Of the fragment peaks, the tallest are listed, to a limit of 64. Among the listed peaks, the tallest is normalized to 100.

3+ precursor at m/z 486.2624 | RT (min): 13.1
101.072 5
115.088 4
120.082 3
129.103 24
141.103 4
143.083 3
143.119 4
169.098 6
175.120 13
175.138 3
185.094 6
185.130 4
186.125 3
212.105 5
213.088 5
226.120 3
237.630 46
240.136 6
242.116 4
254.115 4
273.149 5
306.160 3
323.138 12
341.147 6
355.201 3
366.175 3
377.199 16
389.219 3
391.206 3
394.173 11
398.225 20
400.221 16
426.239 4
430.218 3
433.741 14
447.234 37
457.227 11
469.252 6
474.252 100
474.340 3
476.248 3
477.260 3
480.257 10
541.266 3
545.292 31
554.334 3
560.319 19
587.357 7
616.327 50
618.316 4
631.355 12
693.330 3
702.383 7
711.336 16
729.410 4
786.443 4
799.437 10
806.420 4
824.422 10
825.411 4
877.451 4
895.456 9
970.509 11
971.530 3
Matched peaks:
  175.12 y1+ +R
  306.16 y2+ +M
  377.20 y3+ +A
  474.25 y4+ +P
  237.63 y4++
  545.29 y5+ +A
  273.15 y5++
  616.33 y6+ +A
  729.41 y7+ +L
  786.44 y8+ +G
  970.51 y10+ +PS
  457.23 y4-NH3+
  212.11 b2-H2O+
  213.09 b2-NH3+
  341.15 b3-H2O+
  711.34 b7-NH3+
  824.42 b8-NH3+
  895.46 b9-NH3+
  101.07 a1+
  480.26 precursor-H2O+++
  115.09 int(AA-CO)
  141.10 int(AP-CO)
  143.08 int(AA)
  169.10 int(AP)
  185.09 int(PS)
  185.13 int(LA)
  240.14 int(AAP)
  242.12 int(PSG)
  355.20 int(EKP)
  426.24 int(PSGLA)
Ranked matches:
#1 QTEKPSGLAAPAMR, probability 99%
Monoisotopic mass: 1455.7504 Da | Share of listed intensity explained: 60% | Bond coverage: 9 of 13 | Measured neutral mass: 1455.765 Da

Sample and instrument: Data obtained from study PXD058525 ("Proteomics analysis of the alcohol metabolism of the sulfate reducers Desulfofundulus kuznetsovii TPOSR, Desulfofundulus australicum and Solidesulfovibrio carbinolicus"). Conditions of this sample: material: cells; genotype: wild type; treatment: electron donor: ethanol; dose: 20 mM; medium: sulfate basal medium with cobalt and vitamin B12; time: mid-exponential phase. Cleavage enzyme: trypsin. The instrument in this experiment was Orbitrap Exploris 480; ions were fragmented by HCD.